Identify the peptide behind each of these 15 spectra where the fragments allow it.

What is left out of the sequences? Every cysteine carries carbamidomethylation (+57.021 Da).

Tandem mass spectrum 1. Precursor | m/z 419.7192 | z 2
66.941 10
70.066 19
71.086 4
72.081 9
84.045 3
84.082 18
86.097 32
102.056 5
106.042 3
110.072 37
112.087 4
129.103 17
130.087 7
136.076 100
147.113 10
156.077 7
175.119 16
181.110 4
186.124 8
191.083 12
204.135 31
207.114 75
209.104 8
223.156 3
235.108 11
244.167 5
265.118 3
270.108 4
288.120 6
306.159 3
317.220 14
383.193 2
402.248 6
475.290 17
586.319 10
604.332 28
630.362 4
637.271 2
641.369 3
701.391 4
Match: AYEGTLGK, probability 0.85; or none of these, probability 0.15
From protein: ABC transporter glutamine-binding protein GlnH (glnH3, A0ABY3Z228); Taxon: Streptomyces rimosus
Interpreted peaks:
  147.113 y1 +K
  204.135 y2 +G
  317.220 y3 +L
  475.290 y5 +GT
  604.332 y6 +E
  235.108 b2 +AY
  129.103 y1-H2O
  130.087 y1-NH3
  186.124 y2-H2O
  586.319 y6-H2O
  207.114 a2
  270.108 int EGT-H2O
  288.120 int EGT
  84.045 Imm-E-H2O
  84.082 Imm-K-NH3
  86.097 Imm-L/I
  102.056 Imm-E
  136.076 Imm-Y

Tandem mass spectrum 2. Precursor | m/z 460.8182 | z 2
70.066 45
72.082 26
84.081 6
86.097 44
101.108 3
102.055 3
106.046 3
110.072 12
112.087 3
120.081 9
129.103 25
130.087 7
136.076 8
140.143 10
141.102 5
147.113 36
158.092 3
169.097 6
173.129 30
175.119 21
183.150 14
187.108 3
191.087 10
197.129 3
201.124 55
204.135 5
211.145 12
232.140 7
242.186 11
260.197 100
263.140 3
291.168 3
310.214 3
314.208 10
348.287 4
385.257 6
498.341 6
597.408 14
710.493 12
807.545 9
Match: IPLVIPLR, probability 0.95
From protein: NACHT domain protein (SRIMR7_20610, A0ABY3Z2M6); Taxon: Streptomyces rimosus
Interpreted peaks:
  175.119 y1 +R
  385.257 y3 +PL
  498.341 y4 +I
  597.408 y5 +V
  710.493 y6 +L
  807.545 y7 +P
  211.145 b2 +IP
  158.092 y1-NH3
  183.150 a2
  310.214 int PLV
  70.066 Imm-P
  72.082 Imm-V
  86.097 Imm-L/I
  112.087 Imm-R-NH3

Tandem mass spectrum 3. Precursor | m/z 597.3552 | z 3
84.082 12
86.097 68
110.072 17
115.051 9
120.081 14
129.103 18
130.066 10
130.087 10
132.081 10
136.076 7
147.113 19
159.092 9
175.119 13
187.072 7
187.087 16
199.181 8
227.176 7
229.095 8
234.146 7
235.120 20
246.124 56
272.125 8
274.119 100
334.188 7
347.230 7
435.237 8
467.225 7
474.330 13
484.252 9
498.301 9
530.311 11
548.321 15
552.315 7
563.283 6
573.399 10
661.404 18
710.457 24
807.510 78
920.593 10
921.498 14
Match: GVALLRMKTVYAAAGLR, probability 0.25; or TIRQALTLALRSGFSR, probability 0.15; or none of these, probability 0.60
Another sequence also explains some of the peaks.
Interpreted peaks (best match):
  175.119 y1 +R
  921.498 y9
  129.103 a2
  84.082 Imm-K-NH3
  86.097 Imm-L/I
  136.076 Imm-Y

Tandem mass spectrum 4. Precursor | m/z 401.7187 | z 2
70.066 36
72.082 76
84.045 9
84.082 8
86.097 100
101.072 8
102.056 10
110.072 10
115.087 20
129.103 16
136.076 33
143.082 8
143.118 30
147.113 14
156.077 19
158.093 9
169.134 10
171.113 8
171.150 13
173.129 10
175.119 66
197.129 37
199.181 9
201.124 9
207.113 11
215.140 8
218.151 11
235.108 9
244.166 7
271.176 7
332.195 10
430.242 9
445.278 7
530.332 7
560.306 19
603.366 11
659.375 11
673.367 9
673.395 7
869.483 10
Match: ELDLNAK, probability 0.95
From protein: (S)-3-amino-2-methylpropionate transaminase (gabT, A0ABY3YZA6); Taxon: Streptomyces rimosus
Interpreted peaks:
  147.113 y1 +K
  218.151 y2 +A
  332.195 y3 +N
  445.278 y4 +L
  560.306 y5 +D
  673.395 y6 +L
  129.103 y1-H2O
  201.124 y2-NH3
  102.056 a1
  215.140 a2
  84.045 Imm-E-H2O
  84.082 Imm-K-NH3
  86.097 Imm-L/I

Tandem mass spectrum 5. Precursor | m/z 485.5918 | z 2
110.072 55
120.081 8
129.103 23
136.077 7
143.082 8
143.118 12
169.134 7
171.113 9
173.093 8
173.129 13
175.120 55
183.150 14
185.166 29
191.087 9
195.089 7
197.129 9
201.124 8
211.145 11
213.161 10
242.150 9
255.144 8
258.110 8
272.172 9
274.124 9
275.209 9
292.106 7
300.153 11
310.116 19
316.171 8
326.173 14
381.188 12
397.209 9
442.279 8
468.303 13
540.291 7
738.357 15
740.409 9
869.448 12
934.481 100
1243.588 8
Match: unidentified

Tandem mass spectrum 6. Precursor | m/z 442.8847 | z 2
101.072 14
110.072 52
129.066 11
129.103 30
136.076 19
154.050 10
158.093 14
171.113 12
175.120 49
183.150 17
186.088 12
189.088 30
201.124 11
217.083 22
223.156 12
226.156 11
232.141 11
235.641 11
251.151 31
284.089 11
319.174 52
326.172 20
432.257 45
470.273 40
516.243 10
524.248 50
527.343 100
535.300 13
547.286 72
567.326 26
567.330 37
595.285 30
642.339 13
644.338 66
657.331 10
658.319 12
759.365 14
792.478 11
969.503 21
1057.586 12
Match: unknown

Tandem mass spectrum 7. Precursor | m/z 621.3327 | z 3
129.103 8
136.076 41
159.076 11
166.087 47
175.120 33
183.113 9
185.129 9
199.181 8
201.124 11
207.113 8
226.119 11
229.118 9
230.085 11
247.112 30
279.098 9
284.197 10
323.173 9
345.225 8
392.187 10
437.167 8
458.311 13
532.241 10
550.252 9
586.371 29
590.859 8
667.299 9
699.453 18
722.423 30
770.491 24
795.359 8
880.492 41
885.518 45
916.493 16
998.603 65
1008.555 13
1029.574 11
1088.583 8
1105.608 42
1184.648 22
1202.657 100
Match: unidentified

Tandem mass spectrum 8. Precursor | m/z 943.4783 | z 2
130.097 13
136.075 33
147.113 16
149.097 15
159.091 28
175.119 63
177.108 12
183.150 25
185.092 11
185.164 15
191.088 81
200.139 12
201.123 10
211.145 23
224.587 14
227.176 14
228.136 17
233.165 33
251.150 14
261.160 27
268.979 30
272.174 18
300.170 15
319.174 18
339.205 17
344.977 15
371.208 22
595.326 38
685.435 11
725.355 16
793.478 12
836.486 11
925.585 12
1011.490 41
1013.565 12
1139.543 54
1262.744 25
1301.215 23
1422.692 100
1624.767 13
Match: no reliable match

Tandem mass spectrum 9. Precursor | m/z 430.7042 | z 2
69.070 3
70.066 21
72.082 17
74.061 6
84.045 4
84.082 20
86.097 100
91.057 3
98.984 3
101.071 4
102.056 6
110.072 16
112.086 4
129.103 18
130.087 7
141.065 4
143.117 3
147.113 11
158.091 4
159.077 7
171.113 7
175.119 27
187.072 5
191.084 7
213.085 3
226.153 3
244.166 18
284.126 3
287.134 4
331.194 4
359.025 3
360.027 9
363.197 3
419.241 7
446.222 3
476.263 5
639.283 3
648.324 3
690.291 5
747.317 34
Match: IGEDDSPK, probability 0.95
From protein: Pyruvate kinase (pyk2, A0ABY3Z8J8); Taxon: Streptomyces rimosus
Interpreted peaks:
  147.113 y1 +K
  244.166 y2 +P
  331.194 y3 +S
  446.222 y4 +D
  690.291 y6 +ED
  747.317 y7 +G
  171.113 b2 +IG
  129.103 y1-H2O
  130.087 y1-NH3
  226.153 y2-H2O
  143.117 a2
  159.077 int GE-CO
  187.072 int GE
  70.066 Imm-P
  84.045 Imm-E-H2O
  84.082 Imm-K-NH3
  86.097 Imm-L/I
  102.056 Imm-E

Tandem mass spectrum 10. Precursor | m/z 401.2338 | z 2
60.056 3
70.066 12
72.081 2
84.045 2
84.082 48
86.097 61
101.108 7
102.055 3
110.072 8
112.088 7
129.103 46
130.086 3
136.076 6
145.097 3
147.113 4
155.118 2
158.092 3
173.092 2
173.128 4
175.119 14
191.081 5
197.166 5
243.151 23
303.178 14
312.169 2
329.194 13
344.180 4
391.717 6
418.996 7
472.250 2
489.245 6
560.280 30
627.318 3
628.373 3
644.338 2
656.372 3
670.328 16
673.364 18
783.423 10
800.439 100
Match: KLAADAGR, probability 0.90
Interpreted peaks:
  175.119 y1 +R
  303.178 y3 +AG
  489.245 y5 +AD
  560.280 y6 +A
  673.364 y7 +L
  158.092 y1-NH3
  101.108 a1
  84.082 Imm-K-NH3
  86.097 Imm-L/I
  112.088 Imm-R-NH3

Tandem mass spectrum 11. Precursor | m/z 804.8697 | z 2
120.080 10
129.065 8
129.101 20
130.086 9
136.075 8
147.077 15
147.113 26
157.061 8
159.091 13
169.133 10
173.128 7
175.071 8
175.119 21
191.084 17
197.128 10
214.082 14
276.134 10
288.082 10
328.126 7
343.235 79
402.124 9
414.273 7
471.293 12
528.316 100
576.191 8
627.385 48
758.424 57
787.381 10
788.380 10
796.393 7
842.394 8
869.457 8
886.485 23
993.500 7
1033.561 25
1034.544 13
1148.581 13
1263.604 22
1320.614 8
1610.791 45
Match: unknown

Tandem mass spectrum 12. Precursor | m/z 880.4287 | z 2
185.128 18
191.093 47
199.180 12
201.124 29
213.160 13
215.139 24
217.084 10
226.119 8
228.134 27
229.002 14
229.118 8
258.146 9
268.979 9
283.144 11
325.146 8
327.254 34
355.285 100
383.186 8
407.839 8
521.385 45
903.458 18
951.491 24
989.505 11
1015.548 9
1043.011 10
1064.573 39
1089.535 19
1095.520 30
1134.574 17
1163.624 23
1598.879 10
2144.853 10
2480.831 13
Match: LTDSGTYAHAAPWNAGK, probability 0.50; or none of these, probability 0.50
Interpreted peaks:
  951.491 y9
  215.139 b2 +LT
  258.146 y3-NH3

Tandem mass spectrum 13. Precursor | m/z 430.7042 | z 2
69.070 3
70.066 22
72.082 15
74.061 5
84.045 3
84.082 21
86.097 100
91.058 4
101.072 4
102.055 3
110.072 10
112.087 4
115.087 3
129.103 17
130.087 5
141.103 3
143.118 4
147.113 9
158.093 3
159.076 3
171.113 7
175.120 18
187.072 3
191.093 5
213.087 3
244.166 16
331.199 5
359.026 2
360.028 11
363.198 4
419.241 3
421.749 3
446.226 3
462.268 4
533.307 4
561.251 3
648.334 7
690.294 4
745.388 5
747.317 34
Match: IGEDDSPK, probability 0.99
From protein: Pyruvate kinase (pyk2, A0ABY3Z8J8); Taxon: Streptomyces rimosus
Interpreted peaks:
  147.113 y1 +K
  244.166 y2 +P
  331.199 y3 +S
  446.226 y4 +D
  561.251 y5 +D
  690.294 y6 +E
  747.317 y7 +G
  171.113 b2 +IG
  129.103 y1-H2O
  130.087 y1-NH3
  143.118 a2
  159.076 int GE-CO
  187.072 int GE
  70.066 Imm-P
  84.045 Imm-E-H2O
  84.082 Imm-K-NH3
  86.097 Imm-L/I
  102.055 Imm-E

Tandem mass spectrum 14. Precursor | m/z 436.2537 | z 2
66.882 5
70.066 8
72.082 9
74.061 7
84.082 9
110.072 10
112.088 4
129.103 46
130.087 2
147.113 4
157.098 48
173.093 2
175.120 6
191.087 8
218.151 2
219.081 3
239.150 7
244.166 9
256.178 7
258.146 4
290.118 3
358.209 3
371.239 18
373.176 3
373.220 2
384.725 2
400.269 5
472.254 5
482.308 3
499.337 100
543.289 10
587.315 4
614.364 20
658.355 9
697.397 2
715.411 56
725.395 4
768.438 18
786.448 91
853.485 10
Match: unidentified

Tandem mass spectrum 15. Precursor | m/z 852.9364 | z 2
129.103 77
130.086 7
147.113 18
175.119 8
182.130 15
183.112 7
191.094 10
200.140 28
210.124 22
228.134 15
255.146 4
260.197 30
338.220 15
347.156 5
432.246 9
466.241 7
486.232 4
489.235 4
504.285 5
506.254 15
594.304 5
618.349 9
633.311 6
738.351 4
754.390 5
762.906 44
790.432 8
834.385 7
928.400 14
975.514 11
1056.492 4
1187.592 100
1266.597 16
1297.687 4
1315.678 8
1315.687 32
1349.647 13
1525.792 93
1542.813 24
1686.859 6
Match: none found

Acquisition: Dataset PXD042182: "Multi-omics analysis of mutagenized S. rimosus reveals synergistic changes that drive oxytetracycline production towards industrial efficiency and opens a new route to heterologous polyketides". Sample species: Streptomyces rimosus subsp. rimosus. The proteins underwent trypsin digestion. Mass spectrometer used: Q Exactive HF. These are deconvoluted peaks, so an ion of higher charge, the precursor included, can appear at its 1+ m/z.